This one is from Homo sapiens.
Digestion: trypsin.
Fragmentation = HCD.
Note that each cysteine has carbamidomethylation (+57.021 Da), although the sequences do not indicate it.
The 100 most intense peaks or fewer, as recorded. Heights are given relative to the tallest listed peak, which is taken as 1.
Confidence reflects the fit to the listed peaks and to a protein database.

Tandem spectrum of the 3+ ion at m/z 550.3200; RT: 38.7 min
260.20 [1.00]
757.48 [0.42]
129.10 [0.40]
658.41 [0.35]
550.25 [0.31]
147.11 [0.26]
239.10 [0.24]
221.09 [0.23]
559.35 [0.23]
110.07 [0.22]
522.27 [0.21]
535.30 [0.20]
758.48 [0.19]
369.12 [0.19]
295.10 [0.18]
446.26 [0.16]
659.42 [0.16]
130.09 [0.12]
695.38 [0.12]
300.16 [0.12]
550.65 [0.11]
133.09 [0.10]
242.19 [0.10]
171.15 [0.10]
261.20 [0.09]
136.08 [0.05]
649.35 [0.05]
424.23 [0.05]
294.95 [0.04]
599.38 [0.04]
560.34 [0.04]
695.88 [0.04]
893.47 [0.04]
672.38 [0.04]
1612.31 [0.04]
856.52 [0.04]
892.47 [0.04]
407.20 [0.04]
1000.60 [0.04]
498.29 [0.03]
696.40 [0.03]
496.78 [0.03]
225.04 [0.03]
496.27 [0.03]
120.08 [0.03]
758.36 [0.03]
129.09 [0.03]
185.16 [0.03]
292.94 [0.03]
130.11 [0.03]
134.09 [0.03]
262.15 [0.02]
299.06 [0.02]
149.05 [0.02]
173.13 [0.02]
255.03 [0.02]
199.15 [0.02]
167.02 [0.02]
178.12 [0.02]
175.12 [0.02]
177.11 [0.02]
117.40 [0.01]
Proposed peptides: {"RSYKNSGVVVLADLK": "99%"}
PTMs: none
Monoisotopic mass: 1647.9308 Da
Bond coverage: 9 of 14
From protein: Copine-7 (CPNE7, Q9UBL6)
Location: 350-364
Protein's organism: Homo sapiens
Observed mass: 1647.938 Da
Marked peaks: 260.20 -> y2 | 757.48 -> y7 | 129.10 -> y1-H2O | 658.41 -> y6 | 147.11 -> y1 | 559.35 -> y5 | 535.30 -> b4 | 446.26 -> y4 | 659.42 -> y6 13C | 130.09 -> y1-NH3 | 695.38 -> b13++ | 300.16 -> int LAD | 242.19 -> y2-H2O | 171.15 -> int VV-CO | 261.20 -> y2 13C | 136.08 -> imm. Y | 649.35 -> b5 | 695.88 -> b13++ 13C | 893.47 -> b8 13C | 892.47 -> b8 | 407.20 -> b3 | 1000.60 -> y10 | 496.27 -> b9++ | 130.11 -> y1-H2O 13C | 199.15 -> int VV